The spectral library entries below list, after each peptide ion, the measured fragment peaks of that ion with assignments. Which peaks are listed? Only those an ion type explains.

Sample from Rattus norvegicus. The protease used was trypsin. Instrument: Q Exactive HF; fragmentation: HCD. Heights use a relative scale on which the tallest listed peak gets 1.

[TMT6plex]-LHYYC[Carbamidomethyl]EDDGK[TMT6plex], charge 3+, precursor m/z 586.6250
110.0717 , 0.22 (imm. H)
133.0431 , 0.16 (imm. C(cam))
136.0759 , 1.00 (imm. Y)
230.1705 , 0.64 (whole tag)
240.6605 , 0.11 (b2^2+)
322.1926 , 0.21 (b3^2+)
343.2551 , 0.17 (b1)
376.2758 , 0.28 (y1)
403.7245 , 0.10 (b4^2+)
433.2981 , 0.44 (y2)
452.3195 , 0.06 (a2)
480.3140 , 0.73 (b2)
548.3274 , 0.26 (y3)
615.3823 , 0.08 (a3)
643.3782 , 0.39 (b3)
663.3537 , 0.31 (y4)
774.3875 , 0.10 (y5-H2O)
792.3945 , 0.20 (y5)
806.4448 , 0.15 (b4)
Certainty: almost certain, 99%

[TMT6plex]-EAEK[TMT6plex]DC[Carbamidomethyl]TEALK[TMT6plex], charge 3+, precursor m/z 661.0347
230.1705 , 1.00 (whole tag)
331.2156 , 0.13 (a1)
359.2132 , 0.26 (b1)
376.2762 , 0.43 (y1)
489.3615 , 0.15 (y2)
516.2927 , 0.80 (b5^2+)
559.2978 , 0.12 (b3)
560.4016 , 0.22 (y3)
596.3056 , 0.14 (b6^2+)
655.0323 , 0.23 (precursor-H2O^3+)
689.4446 , 0.13 (y4)
711.3546 , 0.34 (b8^2+)
746.8681 , 0.21 (b9^2+)
790.4854 , 0.11 (y5)
803.4160 , 0.16 (b10^2+)
811.9468 , 0.26 (y10^2+)
950.5220 , 0.34 (y6)
Certainty: almost certain, 99%